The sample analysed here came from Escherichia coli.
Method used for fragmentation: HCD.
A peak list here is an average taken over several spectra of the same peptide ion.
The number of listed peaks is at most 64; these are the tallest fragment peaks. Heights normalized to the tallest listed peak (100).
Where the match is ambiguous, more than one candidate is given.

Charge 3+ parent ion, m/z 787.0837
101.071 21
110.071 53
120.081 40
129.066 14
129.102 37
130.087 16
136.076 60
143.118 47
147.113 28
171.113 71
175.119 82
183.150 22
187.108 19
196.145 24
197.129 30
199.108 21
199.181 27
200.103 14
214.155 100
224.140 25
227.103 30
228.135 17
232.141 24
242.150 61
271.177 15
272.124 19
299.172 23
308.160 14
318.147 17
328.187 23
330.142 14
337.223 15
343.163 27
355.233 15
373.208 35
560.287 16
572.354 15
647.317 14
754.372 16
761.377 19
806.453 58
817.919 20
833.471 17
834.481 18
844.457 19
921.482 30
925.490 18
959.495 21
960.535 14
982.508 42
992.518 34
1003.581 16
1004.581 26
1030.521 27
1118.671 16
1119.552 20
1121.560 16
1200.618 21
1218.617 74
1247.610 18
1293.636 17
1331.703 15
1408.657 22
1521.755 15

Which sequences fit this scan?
{"VAAGVDVLLIDSSHGHSEGVLQR": "confident, 99%"}

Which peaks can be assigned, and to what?
immonium Q 101.07; immonium H 110.07; a2 143.12; b2 171.11; y1 175.12; int(AAG) 200.10; a3 214.16; b3-H2O 224.14; int(AGV) 228.14; b3 242.15; a4 271.18; int(GVD) 272.12; b4 299.17; int(DVL) 328.19; int(AGVD) 343.16; y10++ 560.29; y5 572.35; y12++ 647.32; y14++ 761.38; y15++ 817.92; y8 925.49; y9 982.51; y10 1119.55; y12 1293.64; y13 1408.66; y14 1521.76

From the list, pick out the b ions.
b2, b3 and b4.

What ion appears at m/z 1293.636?
The peak at m/z 1293.636 belongs to y12, i.e. the last 12 residues (SSHGHSEGVLQR), charge 1+.